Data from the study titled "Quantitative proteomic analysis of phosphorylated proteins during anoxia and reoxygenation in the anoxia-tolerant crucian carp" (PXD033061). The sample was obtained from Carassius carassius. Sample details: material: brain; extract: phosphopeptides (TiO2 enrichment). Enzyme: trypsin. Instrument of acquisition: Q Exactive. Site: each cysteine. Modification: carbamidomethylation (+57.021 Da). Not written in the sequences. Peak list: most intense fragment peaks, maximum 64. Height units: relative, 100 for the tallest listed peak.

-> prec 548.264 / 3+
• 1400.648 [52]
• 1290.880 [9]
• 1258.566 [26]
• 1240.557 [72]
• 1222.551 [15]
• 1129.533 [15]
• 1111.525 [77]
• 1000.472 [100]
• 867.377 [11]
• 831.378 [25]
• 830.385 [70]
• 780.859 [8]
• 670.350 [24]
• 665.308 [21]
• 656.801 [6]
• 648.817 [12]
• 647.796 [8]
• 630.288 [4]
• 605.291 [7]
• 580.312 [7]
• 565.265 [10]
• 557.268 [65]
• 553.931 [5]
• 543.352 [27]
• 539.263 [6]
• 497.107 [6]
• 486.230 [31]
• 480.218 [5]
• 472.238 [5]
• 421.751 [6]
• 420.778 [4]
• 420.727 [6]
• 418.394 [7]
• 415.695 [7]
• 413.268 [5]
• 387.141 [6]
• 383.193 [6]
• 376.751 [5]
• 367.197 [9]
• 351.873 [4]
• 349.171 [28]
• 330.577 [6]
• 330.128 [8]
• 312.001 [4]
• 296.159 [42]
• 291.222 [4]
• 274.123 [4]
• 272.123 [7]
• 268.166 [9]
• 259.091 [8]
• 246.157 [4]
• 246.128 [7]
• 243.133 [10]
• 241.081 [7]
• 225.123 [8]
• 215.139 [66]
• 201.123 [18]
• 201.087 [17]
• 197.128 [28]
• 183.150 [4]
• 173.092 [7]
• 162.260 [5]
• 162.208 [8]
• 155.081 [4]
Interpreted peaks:
349.171 → y3
486.230 → y4
557.268 → y5
670.350 → y6
830.385 → y7
415.695 → y7(2+)
472.238 → y8(2+)
1000.472 → y9
1129.533 → y10
565.265 → y10(2+)
1258.566 → y11
665.308 → y12(2+)
1400.648 → y13
243.133 → b2
647.796 → b12(2+)
539.263 → y5-H2O
1111.525 → y10-H2O
1240.557 → y11-H2O
656.801 → y12-NH3(2+)
225.123 → b2-H2O
296.159 → b3-H2O
367.197 → b4-H2O
215.139 → a2
173.092 → internal AE-CO
201.087 → internal AE
241.081 → internal EE-H2O
246.128 → internal LC-CO
259.091 → internal EE
272.123 → internal AAE
274.123 → internal LC
330.128 → internal AEE
Putative peptide: ELAAEEGLCIAHSDK
Estimated confidence: high, 99%
Next best: n/a
PTMs: only the fixed ones | Chemical formula: C68H111N19O26S | Calculated mass: 1641.7668 Da | Intensity explained: 74% | Backbone bonds with an ion: 11 of 14 | Neutral mass: 1641.770 Da | Stretches of unproven order: E1-L2, S13-K15